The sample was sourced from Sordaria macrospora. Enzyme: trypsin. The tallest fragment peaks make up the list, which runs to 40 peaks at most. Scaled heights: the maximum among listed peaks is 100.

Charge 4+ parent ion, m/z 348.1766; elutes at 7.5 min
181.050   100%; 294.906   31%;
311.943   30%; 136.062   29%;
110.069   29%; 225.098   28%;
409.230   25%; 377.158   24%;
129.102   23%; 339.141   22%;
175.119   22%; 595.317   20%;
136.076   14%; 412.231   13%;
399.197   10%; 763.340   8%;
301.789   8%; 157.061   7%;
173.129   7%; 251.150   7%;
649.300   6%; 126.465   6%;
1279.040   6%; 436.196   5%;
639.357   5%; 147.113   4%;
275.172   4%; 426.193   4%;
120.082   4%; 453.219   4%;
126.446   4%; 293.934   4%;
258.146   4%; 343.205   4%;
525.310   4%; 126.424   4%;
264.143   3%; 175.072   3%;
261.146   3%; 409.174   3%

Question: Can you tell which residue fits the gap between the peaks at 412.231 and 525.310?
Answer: The difference is 113.079, which corresponds to leucine or isoleucine (L/I), residue mass 113.084.

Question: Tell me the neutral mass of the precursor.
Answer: 1388.677 Da = 4 × (m/z − 1.00728).

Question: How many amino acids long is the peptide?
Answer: Residues: 12.

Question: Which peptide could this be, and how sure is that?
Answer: SHNPISDNLHQK [0.99]

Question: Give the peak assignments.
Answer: 110.069 (immonium H), 129.102 (y(1)-H2O), 147.113 (y(1)), 225.098 (b(2)), 258.146 (y(2)-NH3), 275.172 (y(2)), 339.141 (b(3)), 412.231 (y(3)), 436.196 (b(4)), 525.310 (y(4)), 639.357 (y(5))

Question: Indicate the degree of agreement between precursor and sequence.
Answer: Using the theoretical m/z of 348.1772, one obtains an error of -1.7 ppm.